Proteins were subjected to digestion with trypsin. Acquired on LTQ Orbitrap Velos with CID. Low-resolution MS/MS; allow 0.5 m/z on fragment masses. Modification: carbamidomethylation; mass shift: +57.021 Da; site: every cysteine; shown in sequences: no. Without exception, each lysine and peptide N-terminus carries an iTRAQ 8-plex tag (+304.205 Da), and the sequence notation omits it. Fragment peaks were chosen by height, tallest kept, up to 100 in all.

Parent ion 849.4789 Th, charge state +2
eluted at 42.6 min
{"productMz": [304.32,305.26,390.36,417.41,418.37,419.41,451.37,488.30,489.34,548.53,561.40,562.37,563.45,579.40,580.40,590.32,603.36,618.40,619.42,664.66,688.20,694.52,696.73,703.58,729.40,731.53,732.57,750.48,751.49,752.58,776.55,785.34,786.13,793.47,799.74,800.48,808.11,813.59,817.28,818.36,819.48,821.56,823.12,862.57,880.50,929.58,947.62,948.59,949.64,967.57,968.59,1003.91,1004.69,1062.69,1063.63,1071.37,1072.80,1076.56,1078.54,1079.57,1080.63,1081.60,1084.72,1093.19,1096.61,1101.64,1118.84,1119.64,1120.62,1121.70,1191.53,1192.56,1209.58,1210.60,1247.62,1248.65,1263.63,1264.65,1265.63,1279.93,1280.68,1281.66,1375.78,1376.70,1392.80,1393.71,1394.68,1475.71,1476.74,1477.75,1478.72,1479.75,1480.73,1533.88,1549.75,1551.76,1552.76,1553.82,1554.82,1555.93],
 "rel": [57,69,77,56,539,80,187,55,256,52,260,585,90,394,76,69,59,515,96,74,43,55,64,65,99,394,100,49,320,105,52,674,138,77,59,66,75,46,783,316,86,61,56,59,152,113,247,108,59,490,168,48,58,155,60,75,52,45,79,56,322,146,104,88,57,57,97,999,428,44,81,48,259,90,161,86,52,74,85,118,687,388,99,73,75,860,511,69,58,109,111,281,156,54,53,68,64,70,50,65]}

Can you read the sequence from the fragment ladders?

The precursor at m/z 849.4789, charge 2+, has a neutral mass of 1696.943 Da.

The y ions, taken from the C-terminus, build up from water plus a proton (19.018):
y1 451.37: +432.35 = K(+304.21)
y2 579.40: +128.03 = Q
y3 694.52: +115.12 = D
y4 751.49: +56.97 = G
y5 880.50: +129.01 = E
y6 967.57: +87.07 = S
y7 1080.63: +113.06 = L/I
y8 1209.58: +128.95 = E
y9 1280.68: +71.10 = A
Taking the last y ion from MH+ leaves 417.27 = L/I with the terminal +304.21

Take a proton (1.007) as the start and read the b series from the N-terminus:
b1 418.37: +417.36 = L/I with the terminal +304.21
b2 489.34: +70.97 = A
b3 618.40: +129.06 = E
b4 731.53: +113.13 = L/I
b6 947.62: +216.09 = a gap that may be D + T, or E + S (this step gives no order)
b7 1004.69: +57.07 = G
b8 1119.64: +114.95 = D
b9 1247.62: +127.98 = Q
End of the b ladder to MH+ - H2O: 432.32 = K(+304.21)

IAELSEGDQK matches; calculated mass 1696.946 Da. The steps do not tell L from I, so the letters chosen there are not shown by the ladders.

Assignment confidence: 0.99
Interpreted peaks: 390.36 is a1, 418.37 is b1, 419.41 is b1 iso1, 451.37 is y1, 489.34 is b2, 561.40 is y2-H2O, 562.37 is y2-NH3, 563.45 is y2-NH3 iso1, 579.40 is y2, 580.40 is y2 iso1, 590.32 is a3, 618.40 is b3, 619.42 is b3 iso1, 694.52 is y3, 703.58 is a4, 731.53 is b4, 732.57 is b4 iso1, 751.49 is y4, 752.58 is y4 iso1, 800.48 is b5-H2O, 862.57 is y5-H2O, 880.50 is y5, 929.58 is b6-H2O, 947.62 is b6, 948.59 is b6 iso1, 967.57 is y6, 968.59 is y6 iso1, 1004.69 is b7, 1062.69 is y7-H2O, 1080.63 is y7, 1081.60 is y7 iso1, 1101.64 is b8-H2O, 1119.64 is b8, 1120.62 is b8 iso1, 1209.58 is y8, 1210.60 is y8 iso1, 1247.62 is b9, 1248.65 is b9 iso1, 1263.63 is y9-NH3, 1280.68 is y9, 1281.66 is y9 iso1